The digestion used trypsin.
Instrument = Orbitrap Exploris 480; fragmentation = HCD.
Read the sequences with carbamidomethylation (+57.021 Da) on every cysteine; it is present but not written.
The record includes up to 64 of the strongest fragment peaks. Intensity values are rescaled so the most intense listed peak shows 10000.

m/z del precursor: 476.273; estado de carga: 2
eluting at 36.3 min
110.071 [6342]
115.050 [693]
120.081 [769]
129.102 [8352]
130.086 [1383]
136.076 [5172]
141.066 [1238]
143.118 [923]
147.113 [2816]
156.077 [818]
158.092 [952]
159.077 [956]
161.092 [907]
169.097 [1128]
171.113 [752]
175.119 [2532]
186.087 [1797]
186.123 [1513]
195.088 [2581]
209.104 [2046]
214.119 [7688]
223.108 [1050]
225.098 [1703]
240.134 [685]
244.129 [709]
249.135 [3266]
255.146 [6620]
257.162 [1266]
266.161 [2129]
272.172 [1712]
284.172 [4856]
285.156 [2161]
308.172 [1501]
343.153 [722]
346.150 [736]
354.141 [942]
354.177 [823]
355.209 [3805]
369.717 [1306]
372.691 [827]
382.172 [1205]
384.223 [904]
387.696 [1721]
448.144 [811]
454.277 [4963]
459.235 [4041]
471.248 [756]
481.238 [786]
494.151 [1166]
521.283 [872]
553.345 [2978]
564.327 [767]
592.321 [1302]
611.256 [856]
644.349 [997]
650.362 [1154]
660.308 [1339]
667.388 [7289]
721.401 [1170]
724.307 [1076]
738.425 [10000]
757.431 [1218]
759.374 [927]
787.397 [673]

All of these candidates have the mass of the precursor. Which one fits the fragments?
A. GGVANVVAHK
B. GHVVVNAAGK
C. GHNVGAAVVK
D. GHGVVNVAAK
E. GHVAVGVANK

(A)

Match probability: 0.99
Matched peaks: {"110.071": "immonium H", "115.050": "b2", "129.102": "y1-18", "130.086": "y1-17", "143.118": "internal VA-28", "147.113": "y1", "158.092": "internal AN-28", "171.113": "internal VA", "186.087": "internal AN", "186.123": "a3", "209.104": "internal AH", "214.119": "b3", "257.162": "a4", "266.161": "y2-18", "284.172": "y2", "285.156": "b4", "308.172": "internal VAH", "355.209": "y3", "369.717": "y7^2+", "382.172": "b5-17", "384.223": "internal VANV", "454.277": "y4", "481.238": "b6-17", "553.345": "y5", "650.362": "b8-18", "667.388": "y6", "721.401": "y7-17", "738.425": "y7"}